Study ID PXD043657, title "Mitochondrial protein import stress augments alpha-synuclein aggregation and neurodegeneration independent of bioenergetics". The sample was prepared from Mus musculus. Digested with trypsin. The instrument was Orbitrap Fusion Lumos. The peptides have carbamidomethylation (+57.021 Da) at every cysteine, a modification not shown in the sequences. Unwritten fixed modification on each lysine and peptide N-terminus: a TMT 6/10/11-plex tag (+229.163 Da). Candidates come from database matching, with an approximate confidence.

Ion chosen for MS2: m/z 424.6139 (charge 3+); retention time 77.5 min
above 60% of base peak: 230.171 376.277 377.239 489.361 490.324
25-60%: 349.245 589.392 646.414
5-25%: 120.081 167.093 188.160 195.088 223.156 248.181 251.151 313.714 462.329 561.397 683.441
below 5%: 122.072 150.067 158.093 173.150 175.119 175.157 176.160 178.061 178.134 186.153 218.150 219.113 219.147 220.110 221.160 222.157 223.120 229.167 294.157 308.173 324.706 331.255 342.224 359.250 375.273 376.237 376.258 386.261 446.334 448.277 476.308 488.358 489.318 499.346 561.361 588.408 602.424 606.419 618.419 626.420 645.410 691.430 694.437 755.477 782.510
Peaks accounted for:
  377.24 b1+
  490.32 b2+
  376.28 y1+
  489.36 y2+
  230.17 tag ion
  646.41 b4+
  589.39 b3+
  349.25 a1+
  462.33 a2+
  167.09 internal GH-CO
  195.09 internal GH
  561.40 a3+
  223.16 internal HL-CO
  313.71 y3++
  683.44 y4+
  120.08 immonium F
  251.15 internal HL
  626.42 y3+
  618.42 a4+
  359.25 y1-NH3+
  308.17 internal GHL
  294.16 internal VGH
  342.22 y4++
  782.51 y5+
First choice: FLVGHLK
P(correct): 0.99
Close rivals: none found
Molecular formula: C56[13C]8H104N12[15N]2O12
Calculated monoisotopic mass: 1270.8167 Da
Source protein: Rho GTPase-activating protein 23 (Arhgap23, Q69ZH9)
Residues: 1030-1036
Protein's organism: Mus musculus
Observed mass: 1270.820 Da